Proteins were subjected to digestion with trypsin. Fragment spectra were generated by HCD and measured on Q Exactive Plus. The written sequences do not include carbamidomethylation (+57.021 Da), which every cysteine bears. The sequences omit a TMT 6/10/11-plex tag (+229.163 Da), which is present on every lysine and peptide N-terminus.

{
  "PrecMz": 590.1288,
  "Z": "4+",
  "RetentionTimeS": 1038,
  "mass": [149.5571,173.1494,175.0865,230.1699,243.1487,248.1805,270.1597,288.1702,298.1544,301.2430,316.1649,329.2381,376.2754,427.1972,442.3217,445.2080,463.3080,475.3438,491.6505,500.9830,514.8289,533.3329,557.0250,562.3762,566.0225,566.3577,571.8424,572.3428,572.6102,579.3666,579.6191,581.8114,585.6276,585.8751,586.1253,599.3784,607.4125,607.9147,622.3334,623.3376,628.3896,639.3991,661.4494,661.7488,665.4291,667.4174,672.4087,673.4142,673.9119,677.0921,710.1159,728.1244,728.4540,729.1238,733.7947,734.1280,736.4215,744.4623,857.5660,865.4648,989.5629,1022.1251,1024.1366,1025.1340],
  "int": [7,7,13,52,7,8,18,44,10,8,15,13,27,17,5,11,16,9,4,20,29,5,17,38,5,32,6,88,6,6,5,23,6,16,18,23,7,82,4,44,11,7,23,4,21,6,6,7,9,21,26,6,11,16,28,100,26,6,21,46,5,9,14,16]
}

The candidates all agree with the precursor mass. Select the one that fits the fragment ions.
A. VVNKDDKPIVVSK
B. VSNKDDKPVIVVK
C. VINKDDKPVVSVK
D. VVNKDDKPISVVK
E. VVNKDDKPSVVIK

Selected: C, VINKDDKPVVSVK.

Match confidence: 99%
Fragment matches: whole tag (230.1699), a1 (301.2430), b1 (329.2381), y1 (376.2754), b2 (442.3217), y2 (475.3438), b7+++ (500.9830), b5++ (514.8289), b8+++ (533.3329), y3 (562.3762), b9+++ (566.3577), b6++ (572.3428), p-H2O++++ (585.6276), p-NH3++++ (585.8751), p-NH3++++ isotope (586.1253), b10+++ (599.3784), y7++ (607.9147), b11+++ (628.3896), y11+++ (639.3991), y4 (661.4494), y8++ (665.4291), y12+++ (677.0921), y6 (857.5660)